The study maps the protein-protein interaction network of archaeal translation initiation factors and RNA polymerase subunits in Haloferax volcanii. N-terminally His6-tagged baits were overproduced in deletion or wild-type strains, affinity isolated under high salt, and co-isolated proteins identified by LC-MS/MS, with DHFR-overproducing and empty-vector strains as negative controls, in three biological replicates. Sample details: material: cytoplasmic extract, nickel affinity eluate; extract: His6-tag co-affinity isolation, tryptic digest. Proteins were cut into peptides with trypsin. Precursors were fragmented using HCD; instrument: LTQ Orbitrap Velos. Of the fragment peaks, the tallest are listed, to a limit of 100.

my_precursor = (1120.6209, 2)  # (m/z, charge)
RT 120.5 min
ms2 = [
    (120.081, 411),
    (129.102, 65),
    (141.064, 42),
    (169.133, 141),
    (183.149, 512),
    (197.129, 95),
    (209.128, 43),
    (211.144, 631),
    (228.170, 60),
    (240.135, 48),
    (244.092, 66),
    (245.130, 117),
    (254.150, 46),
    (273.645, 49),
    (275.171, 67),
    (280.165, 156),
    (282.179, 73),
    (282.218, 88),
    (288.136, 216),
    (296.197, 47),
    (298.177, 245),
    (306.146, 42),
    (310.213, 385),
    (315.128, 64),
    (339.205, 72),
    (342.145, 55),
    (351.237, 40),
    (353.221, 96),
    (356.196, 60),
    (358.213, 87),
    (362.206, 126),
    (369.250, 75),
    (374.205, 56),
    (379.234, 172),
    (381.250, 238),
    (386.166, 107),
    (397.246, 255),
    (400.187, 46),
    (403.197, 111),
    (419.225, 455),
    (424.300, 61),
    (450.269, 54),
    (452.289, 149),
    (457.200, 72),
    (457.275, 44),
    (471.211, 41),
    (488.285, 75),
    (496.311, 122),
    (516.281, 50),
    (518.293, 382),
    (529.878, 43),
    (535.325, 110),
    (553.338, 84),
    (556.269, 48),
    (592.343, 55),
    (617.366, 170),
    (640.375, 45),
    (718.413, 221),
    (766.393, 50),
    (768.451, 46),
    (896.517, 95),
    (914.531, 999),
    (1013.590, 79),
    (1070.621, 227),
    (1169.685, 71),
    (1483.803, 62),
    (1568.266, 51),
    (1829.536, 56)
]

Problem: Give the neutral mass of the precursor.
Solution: Take the m/z, subtract 1.00728, multiply what remains by 2, and you get 2239.227 Da.

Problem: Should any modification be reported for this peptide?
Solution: No, none to report.

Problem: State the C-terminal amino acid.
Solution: K (lysine).

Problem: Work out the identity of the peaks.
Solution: 275.171: y3, 362.206: y4, 419.225: y5, 518.293: y6, 617.366: y7, 718.413: y8, 914.531: y10, 1013.590: y11, 1070.621: y12, 1169.685: y13, 1483.803: y16, 306.146: b3, 403.197: b4, 516.281: b5, 129.102: y1-H2O, 896.517: y10-H2O, 141.064: b2-H2O, 288.136: b3-H2O, 488.285: a5, 169.133: int VP-CO, 183.149: int PL-CO, 197.129: int VP, 211.144: int PL, 244.092: int NE, 245.130: int FP, 254.150: int GVP, 280.165: int PVT-H2O, 296.197: int VPV, 298.177: int PVT, 310.213: int PLV, 315.128: int ANE, 353.221: int VGVP, 358.213: int FPL, 381.250: int PLVA, 386.166: int AANE, 397.246: int VPVT, 452.289: int PLVAA, 496.311: int PVTVV, 553.338: int PVTVVG, 120.081: Imm-F

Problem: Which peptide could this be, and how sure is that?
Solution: GTFPLVAAANEVGVPVTVVGSGAK
Match confidence: high

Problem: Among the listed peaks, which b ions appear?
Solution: b3, b4 and b5.

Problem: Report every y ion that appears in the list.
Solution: y3, y4, y5, y6, y7, y8, y10, y11, y12, y13 and y16.

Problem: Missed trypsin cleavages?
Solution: Count: 0.

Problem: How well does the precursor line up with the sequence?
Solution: The calculated value is m/z 1120.6179, and the resulting error is +2.7 ppm.